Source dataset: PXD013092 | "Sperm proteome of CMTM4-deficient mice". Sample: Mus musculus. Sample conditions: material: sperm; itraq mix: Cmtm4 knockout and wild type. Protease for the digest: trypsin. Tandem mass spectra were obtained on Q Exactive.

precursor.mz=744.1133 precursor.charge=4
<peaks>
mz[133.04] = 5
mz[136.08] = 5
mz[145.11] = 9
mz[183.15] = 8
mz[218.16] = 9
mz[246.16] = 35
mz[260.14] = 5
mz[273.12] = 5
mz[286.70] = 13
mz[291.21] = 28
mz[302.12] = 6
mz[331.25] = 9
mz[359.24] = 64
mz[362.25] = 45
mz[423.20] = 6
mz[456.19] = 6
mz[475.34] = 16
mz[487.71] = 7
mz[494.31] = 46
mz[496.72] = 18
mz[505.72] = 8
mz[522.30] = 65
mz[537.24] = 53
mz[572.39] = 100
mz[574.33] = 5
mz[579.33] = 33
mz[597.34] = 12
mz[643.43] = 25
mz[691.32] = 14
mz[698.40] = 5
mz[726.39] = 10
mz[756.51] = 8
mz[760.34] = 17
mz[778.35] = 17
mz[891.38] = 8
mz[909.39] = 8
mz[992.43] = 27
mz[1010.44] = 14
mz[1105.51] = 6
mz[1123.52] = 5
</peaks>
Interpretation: (+144.10)-DYNPGSMTIVSNASC(+57.02)TTNC(+57.02)LAPLAK(+144.10)
Estimated probability: 0.99
Modifications: an iTRAQ 4-plex tag on the N-terminus, carbamidomethylation on C15, carbamidomethylation on C19 and an iTRAQ 4-plex tag on K25
Chemical formula: C119[13C]6H205N33[15N]2O42S3
Calculated mass: 2972.4285 Da
Precursor error: -1.5 ppm
Backbone bonds with an ion: 14 of 24
Taxon: Mus musculus
Neutral mass: 2972.424 Da
Order taken from the database: P4-G5, V10-C19
Annotated peaks: y4 at 572.39 | b3 at 537.24 | y2 at 362.25 | y1 at 291.21 | b8-18 at 992.43 | y5 at 643.43 | b6-18 at 760.34 | b6 at 778.35 | y3 at 475.34 | b5 at 691.32 | b8 at 1010.44 | y4(2+) at 286.70 | tag ion at 145.11 | y6 at 756.51 | b7 at 909.39 | b7-18 at 891.38 | b9-18 at 1105.51 | b2 at 423.20 | b9 at 1123.52 | Imm-C(cam) at 133.04 | internal SNA at 273.12 | Imm-Y at 136.08 | b1 at 260.14